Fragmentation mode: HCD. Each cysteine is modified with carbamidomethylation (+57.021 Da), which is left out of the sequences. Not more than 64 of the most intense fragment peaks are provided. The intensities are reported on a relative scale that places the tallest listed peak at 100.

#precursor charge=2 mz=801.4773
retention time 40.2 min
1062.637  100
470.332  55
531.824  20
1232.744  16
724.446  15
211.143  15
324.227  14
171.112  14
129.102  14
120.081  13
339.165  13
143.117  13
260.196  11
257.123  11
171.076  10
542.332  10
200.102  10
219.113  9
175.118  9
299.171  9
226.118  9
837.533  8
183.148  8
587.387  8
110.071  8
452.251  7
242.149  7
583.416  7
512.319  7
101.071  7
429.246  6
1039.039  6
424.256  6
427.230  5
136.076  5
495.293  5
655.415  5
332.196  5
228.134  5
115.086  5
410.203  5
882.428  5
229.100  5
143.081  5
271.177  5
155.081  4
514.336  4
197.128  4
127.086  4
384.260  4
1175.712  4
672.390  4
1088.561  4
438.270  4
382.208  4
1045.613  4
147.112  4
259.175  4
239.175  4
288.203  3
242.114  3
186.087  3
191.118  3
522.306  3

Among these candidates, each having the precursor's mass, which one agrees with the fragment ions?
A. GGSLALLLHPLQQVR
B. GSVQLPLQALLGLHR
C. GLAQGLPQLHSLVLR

It's C: GLAQGLPQLHSLVLR.

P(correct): 99%
Annotation: 101.071 imm. Q; 110.071 imm. H; 143.117 a2; 171.112 b2; 175.118 y1; 183.148 int LP-CO; 186.087 int QG; 200.102 int AQ; 211.143 int LP; 226.118 int PQ; 242.149 b3; 257.123 int AQG; 271.177 y2-NH3; 288.203 y2; 299.171 int QGL; 410.203 b5-NH3; 427.230 b5; 522.306 b6-H2O; 531.824 y9++; 587.387 y5; 672.390 y12-NH3++; 724.446 y6; 837.533 y7; 1045.613 y9-NH3; 1062.637 y9; 1175.712 y10; 1232.744 y11